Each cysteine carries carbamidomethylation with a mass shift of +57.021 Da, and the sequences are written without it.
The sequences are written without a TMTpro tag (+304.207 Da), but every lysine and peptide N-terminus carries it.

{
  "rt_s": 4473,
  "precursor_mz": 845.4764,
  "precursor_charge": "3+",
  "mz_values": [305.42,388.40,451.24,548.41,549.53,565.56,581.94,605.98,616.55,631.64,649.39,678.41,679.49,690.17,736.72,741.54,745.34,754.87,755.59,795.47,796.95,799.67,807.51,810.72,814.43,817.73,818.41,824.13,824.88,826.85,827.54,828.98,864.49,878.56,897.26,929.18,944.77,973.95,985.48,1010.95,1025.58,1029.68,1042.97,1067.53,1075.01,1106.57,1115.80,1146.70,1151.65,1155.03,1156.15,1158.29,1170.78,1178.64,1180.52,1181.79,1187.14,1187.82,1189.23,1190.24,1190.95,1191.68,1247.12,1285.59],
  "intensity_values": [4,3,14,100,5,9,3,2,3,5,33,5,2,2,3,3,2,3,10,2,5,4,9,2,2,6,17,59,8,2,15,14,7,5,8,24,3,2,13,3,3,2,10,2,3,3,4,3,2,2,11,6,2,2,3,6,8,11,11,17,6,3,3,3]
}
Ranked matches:
1) KLPSQSEMM[Oxidation]AEINK [98%]
Theoretical neutral mass: 2533.4066 Da
Matched intensity: 43%
Cleavages seen: 7 of 13
From protein: Flavin-containing monooxygenase 5 (Fmo5, P97872)
Residues: 398-411
Organism: Mus musculus
Neutral mass: 2533.407 Da
Ion assignments:
y1+	451.24
y2+	565.56
y3+	678.41
y4+	807.51
y5+	878.56
y6+	1025.58
y8+	1285.59
b8++	755.59
b9++	828.98
b10++	864.49
b11++	929.18
b12++	985.48
b13++	1042.97
y2-NH3+	548.41
y2-NH3+ 13C	549.53
y3+ 13C	679.49

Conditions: Sample species: Mus musculus. The sample: material: liver; mixed channels: liver from 8 mouse strains (129S1/SvImJ, A/J, C57BL/6J, CAST/EiJ, NOD/ShiLtJ, NZO/HlLtJ, PWK/PhJ, WSB/EiJ). Enzyme used for proteolysis: trypsin. Which instrument and fragmentation? Orbitrap Eclipse and CID. Fragments were measured at unit resolution, so match them within 0.5 m/z.